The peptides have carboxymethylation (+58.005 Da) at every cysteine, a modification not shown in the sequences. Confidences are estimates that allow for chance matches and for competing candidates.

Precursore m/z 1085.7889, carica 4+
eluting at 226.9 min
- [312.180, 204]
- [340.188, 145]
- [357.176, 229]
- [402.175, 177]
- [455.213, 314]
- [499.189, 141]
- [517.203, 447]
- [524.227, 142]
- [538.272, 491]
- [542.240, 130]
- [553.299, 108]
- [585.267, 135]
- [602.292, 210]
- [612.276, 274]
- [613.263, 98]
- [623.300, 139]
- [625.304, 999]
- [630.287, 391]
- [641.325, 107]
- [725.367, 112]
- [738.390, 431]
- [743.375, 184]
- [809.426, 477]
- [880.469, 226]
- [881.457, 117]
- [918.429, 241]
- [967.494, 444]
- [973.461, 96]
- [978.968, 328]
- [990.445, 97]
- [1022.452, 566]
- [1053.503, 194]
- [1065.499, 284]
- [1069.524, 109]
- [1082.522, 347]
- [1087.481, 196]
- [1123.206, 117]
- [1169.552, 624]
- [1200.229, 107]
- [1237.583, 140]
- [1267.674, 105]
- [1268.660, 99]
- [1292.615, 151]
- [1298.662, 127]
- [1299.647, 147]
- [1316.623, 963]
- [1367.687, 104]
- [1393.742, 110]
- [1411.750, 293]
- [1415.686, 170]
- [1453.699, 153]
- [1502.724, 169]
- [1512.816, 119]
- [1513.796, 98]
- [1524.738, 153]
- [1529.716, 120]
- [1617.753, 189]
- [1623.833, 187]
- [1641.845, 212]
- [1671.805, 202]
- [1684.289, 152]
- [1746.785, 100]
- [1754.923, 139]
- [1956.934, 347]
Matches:
1) SWQDLIETPLTSSGLHYLQTLPLEDSVFSDSAAISPEHR, probability 99%
Calculated monoisotopic mass: 4339.1285 Da
Mass error: -0.5 ppm
Matched intensity: 64%
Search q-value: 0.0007
Neutral mass: 4339.126 Da
Residues whose order the peaks leave open: S1-Q3, E7-T8, P9-L21, P22-L23, P36-E37, H38-R39
Ion assignments:
- y5, 625.304
- y12, 1316.623
- y11, 1169.552
- y4, 538.272
- y7, 809.426
- b4, 517.203
- y9, 967.494
- y6, 738.390
- b5, 630.287
- y10, 1082.522
- y18, 1956.934
- y18²⁺, 978.968
- int(PLED), 455.213
- y10-NH3, 1065.499
- b5-H2O, 612.276
- int(QDL), 357.176
- y8, 880.469
- a5, 602.292
- y2, 312.180
- y15, 1617.753
- b6, 743.375
- b3, 402.175
- y13, 1415.686
- y14, 1502.724
- int(PLE), 340.188
- b4-H2O, 499.189
- b6-H2O, 725.367
- y16, 1746.785
- b5-NH3, 613.263
- b8, 973.461

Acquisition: The study's record names Callithrix jacchus and Mus musculus. The study tracks how the protein composition of the postsynaptic density changes during brain development in mice (2 to 12 weeks) and common marmosets (0 to 24 months) using label-free proteomics of purified postsynaptic density fractions. This dataset holds a single marmoset brain run, so it supports no within-dataset comparison. Experimental condition: health: normal; time: adult; extract: postsynaptic density fraction. Enzyme used for proteolysis: trypsin. Which instrument and fragmentation? Q Exactive HF-X and HCD.